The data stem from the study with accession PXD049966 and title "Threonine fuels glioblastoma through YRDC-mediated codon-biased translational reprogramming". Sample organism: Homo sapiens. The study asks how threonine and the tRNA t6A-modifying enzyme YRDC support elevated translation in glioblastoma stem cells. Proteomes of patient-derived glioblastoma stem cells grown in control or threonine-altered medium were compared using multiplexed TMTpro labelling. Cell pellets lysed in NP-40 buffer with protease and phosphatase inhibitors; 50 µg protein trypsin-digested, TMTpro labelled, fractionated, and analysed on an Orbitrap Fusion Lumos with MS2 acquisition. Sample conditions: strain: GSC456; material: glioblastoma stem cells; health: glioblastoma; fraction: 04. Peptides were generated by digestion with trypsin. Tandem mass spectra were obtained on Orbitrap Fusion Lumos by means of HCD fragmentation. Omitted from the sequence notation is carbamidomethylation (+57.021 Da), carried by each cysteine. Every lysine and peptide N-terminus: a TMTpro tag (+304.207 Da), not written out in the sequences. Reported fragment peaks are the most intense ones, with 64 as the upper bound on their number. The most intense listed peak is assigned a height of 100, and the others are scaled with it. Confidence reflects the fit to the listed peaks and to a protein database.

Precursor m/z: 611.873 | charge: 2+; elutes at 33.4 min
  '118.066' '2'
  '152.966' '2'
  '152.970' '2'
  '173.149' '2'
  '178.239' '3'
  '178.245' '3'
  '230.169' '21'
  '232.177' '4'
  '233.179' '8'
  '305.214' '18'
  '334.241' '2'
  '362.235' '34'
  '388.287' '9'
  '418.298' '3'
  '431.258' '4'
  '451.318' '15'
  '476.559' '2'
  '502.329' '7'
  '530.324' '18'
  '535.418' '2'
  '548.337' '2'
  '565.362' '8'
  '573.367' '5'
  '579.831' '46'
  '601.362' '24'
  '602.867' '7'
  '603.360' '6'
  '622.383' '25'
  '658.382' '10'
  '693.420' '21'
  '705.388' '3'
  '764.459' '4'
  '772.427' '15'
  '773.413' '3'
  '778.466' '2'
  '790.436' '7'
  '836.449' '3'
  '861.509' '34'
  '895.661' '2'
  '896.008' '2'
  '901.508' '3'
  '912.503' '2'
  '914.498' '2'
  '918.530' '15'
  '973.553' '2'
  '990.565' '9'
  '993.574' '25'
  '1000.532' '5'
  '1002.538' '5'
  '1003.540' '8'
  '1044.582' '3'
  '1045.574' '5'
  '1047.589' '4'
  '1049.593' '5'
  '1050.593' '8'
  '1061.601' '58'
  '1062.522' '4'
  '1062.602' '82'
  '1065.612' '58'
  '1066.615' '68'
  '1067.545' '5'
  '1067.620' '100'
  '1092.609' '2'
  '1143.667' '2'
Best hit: GPAAGNK, very strong
Molecular formula: C41[13C]14H93N11[15N]4O15 | Bonds covered: 6 of 6 | Protein: Ras-related protein Rab-5C (RAB5C, P51148) | Position in protein: 12-18 | Neutral mass: 1221.731 Da | Stretches of unproven order: none
Explained peaks: 305.214 (tag ion), 334.241 (a1), 362.235 (b1), 431.258 (y6^2+), 451.318 (y1), 502.329 (a3), 530.324 (b3), 548.337 (y2-NH3), 565.362 (y2), 573.367 (a4), 601.362 (b4), 602.867 (parent-H2O^2+), 603.360 (parent-NH3^2+), 622.383 (y3), 658.382 (b5), 693.420 (y4), 764.459 (y5), 772.427 (b6), 861.509 (y6)